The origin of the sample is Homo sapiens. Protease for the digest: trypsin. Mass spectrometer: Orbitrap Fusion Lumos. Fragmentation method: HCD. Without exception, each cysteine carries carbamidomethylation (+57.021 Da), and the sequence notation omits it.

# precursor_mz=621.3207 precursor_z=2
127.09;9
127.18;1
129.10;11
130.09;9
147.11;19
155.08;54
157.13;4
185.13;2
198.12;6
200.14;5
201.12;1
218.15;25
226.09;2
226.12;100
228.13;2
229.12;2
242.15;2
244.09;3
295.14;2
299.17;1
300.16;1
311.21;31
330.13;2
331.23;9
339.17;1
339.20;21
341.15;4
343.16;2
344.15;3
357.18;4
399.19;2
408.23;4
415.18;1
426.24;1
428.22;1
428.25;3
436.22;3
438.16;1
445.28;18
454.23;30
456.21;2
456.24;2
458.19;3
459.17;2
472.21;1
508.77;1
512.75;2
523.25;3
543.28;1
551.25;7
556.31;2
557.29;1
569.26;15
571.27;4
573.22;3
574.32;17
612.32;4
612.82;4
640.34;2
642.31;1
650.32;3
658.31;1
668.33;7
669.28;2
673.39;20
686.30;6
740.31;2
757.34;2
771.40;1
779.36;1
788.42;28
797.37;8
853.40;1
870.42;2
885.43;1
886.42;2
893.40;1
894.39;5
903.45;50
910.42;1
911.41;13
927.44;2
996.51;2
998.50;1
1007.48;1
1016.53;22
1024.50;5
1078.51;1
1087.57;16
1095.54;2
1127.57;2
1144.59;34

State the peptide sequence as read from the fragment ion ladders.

The precursor is at m/z 621.3207, its charge is 2+, and its neutral mass is 1240.627 Da.

y series from the C-terminal end, starting value H2O + H+ (19.018):
y1 147.11: +128.09 = K
y2 218.15: +71.04 = A
y3 331.23: +113.08 = L/I
y4 445.28: +114.05 = N
y5 574.32: +129.04 = E
y6 673.39: +99.07 = V
y7 788.42: +115.03 = D
y8 903.45: +115.03 = D
y9 1016.53: +113.08 = L/I
y10 1087.57: +71.04 = A
y11 1144.59: +57.02 = G
Intact peptide (MH+) less the final y ion: 97.04 = P

Series: b; read from: N-terminus; start: a proton (1.007):
b2 155.08: +154.07 = tentatively G + P, order unknown
b3 226.12: +71.04 = A
b4 339.20: +113.08 = L/I
b5 454.23: +115.03 = D
b6 569.26: +115.03 = D
b7 668.33: +99.07 = V
b8 797.37: +129.04 = E
b9 911.41: +114.04 = N
b10 1024.50: +113.09 = L/I
b11 1095.54: +71.04 = A
The last b ion falls 128.08 short of MH+ minus water, which corresponds to K

We match the spectrum to PGALDDVENLAK, calculated mass 1240.630 Da. The steps do not tell L from I, so the letters chosen there are not shown by the ladders.

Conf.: 99%
Fragment ions: 127.09: a2 | 129.10: y1-H2O | 130.09: y1-NH3 | 147.11: y1 | 155.08: b2 | 157.13: int. AL-CO | 185.13: int. AL | 198.12: a3 | 200.14: y2-H2O | 201.12: y2-NH3 | 218.15: y2 | 226.12: b3 | 228.13: int. NL | 229.12: int. LD | 242.15: int. GAL | 244.09: int. EN | 299.17: int. NLA | 300.16: int. ALD | 311.21: a4 | 330.13: int. DDV | 331.23: y3 | 339.17: int. ENL-H2O | 339.20: b4 | 343.16: int. VEN | 344.15: int. LDD | 357.18: int. ENL | 415.18: int. ALDD | 426.24: a5 | 428.22: int. ENLA | 428.25: y4-NH3 | 436.22: b5-H2O | 445.28: y4 | 454.23: b5 | 456.24: int. VENL | 458.19: int. DVEN | 508.77: y9^2 | 551.25: b6-H2O | 556.31: y5-H2O | 557.29: y5-NH3 | 569.26: b6 | 574.32: y5 | 612.32: precursor-H2O^2 | 612.82: precursor-NH3^2 | 640.34: a7 | 650.32: b7-H2O | 668.33: b7 | 673.39: y6 | 771.40: y7-NH3 | 779.36: b8-H2O | 788.42: y7 | 797.37: b8 | 885.43: y8-H2O | 886.42: y8-NH3 | 893.40: b9-H2O | 894.39: b9-NH3 | 903.45: y8 | 911.41: b9 | 996.51: a10 | 1007.48: b10-NH3 | 1016.53: y9 | 1024.50: b10 | 1078.51: b11-NH3 | 1087.57: y10 | 1095.54: b11 | 1127.57: y11-NH3 | 1144.59: y11